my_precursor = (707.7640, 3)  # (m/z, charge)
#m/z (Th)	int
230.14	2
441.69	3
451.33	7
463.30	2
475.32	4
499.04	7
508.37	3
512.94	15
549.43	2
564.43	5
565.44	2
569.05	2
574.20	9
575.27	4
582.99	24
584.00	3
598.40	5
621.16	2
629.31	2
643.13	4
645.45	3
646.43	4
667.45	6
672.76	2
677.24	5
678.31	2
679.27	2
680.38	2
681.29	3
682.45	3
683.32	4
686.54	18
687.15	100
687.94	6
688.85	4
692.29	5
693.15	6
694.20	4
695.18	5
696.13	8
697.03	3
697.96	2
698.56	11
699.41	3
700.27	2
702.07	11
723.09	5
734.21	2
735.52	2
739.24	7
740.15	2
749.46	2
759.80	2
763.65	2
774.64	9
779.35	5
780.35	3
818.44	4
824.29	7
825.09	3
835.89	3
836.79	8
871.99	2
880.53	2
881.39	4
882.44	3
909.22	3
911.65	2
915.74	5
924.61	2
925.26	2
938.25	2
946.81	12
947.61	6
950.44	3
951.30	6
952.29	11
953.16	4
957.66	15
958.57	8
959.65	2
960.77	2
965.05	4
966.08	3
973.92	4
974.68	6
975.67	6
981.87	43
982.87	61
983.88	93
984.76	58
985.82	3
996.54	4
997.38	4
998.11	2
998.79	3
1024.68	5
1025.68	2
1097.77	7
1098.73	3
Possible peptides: {"[TMTpro]-K[TMTpro]MGVPYC[Carbamidomethyl]IIK[TMTpro]": 0.95}
Elemental formula: C79[13C]21H168N16[15N]6O22S2 | Precursor mass error: +1.4 ppm | Backbone bonds with an ion: 3 of 9 | Species: Homo sapiens
Fragment matches: 451.33 (y1), 512.94 (b4²⁺), 564.43 (y2), 565.44 (y2 13C), 702.07 (precursor-H2O³⁺), 1024.68 (b4), 1025.68 (b4 13C), 1097.77 (y6), 1098.73 (y6 13C)

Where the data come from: Sample from Homo sapiens. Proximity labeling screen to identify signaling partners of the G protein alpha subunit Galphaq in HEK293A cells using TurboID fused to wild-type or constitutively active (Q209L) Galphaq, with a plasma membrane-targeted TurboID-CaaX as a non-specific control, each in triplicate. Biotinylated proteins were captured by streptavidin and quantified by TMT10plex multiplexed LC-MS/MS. The sample: strain: HEK293A; material: cells; extract: streptavidin pulldown of biotinylated proteins; multiplexed conditions: Galphaq(Q209L)-TurboID, Galphaq(wild type)-TurboID, TurboID-CaaX control. enzyme=trypsin. MS instrument: Orbitrap Fusion | fragmentation: CID. Expect fragment mass errors of up to 0.5 m/z.